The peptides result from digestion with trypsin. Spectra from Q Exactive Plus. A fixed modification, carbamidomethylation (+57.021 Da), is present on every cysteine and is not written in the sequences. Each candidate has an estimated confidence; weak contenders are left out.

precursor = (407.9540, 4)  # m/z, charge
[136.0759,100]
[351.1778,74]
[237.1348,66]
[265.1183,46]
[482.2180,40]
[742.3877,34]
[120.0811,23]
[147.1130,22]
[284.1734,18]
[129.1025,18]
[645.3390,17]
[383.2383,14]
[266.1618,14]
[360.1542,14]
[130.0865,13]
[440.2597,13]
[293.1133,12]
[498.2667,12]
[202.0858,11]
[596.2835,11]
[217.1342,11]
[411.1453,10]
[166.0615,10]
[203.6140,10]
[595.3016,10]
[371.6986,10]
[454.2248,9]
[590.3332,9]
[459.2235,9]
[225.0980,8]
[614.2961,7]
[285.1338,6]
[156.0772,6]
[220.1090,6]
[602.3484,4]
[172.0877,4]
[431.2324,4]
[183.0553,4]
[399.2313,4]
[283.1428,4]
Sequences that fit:
  VHNMIYEPFDVHK | 99%
PTMs: none | Chemical formula: C75H109N19O20S | Calculated monoisotopic mass: 1627.7817 Da | Precursor error: +3.2 ppm | Protein's organism: Plasmodium berghei | Order taken from the database: V1-H2, Y6-E7
Fragment annotation: y1 = 147.1130 | y2 = 284.1734 | y3 = 383.2383 | y4 = 498.2667 | y5 = 645.3390 | y6 = 742.3877 | y6^2+ = 371.6986 | b2 = 237.1348 | b3 = 351.1778 | b4 = 482.2180 | b5 = 595.3016 | y1-H2O = 129.1025 | y1-NH3 = 130.0865 | y2-H2O = 266.1618 | a4 = 454.2248 | int(YE-CO) = 265.1183 | int(YE) = 293.1133 | int(PFD) = 360.1542 | int(PFDV) = 459.2235 | int(PFDVH) = 596.2835 | imm F = 120.0811 | imm Y = 136.0759